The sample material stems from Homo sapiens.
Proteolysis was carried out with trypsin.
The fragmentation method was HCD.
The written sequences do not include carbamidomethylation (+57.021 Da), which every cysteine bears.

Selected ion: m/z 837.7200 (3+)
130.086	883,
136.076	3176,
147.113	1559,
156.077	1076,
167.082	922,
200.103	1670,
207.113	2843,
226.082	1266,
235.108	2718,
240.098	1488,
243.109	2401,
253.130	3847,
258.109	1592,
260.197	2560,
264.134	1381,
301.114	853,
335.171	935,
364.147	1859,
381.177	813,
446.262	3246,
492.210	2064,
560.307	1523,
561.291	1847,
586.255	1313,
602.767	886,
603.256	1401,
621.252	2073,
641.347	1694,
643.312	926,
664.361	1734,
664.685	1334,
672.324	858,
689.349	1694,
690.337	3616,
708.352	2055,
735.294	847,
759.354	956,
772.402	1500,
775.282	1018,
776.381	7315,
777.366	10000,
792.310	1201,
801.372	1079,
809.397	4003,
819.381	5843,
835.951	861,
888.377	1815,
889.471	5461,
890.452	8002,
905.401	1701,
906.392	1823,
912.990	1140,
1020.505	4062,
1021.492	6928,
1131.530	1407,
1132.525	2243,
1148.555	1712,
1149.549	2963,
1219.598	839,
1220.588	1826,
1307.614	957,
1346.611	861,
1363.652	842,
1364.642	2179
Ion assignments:
ion	m/z
y1	147.113
y2	260.197
y4	446.262
y5	561.291
y6	690.337
y7	777.366
y8	890.452
y9	1021.492
y10	1149.549
y11	1220.588
y12	1307.614
y13	1364.642
b2	235.108
b3	364.147
b4	492.210
b5	621.252
b6	735.294
b7	792.310
b8	905.401
y1-NH3	130.086
y6-H2O	672.324
y7-H2O	759.354
y10-H2O	1131.530
y10-NH3	1132.525
y13-H2O	1346.611
b7-NH3	775.282
b8-NH3	888.377
a2	207.113
int(AQ)	200.103
int(EQ-H2O)	240.098
int(NQ)	243.109
int(EQ)	258.109
int(ENG)	301.114
imm(Y)	136.076
First choice: YAEQENGINQGSAQMLSEN[Deamidated]GELK 0.95
Mods: deamidation on N19
Formula: C103H163N29O42S
Monoisotopic mass: 2510.1231 Da
Precursor error: +6.0 ppm
Protein's organism: Homo sapiens
Measured neutral mass: 2510.138 Da
Order taken from the database: Y1-A2, N9-Q10, G20-E21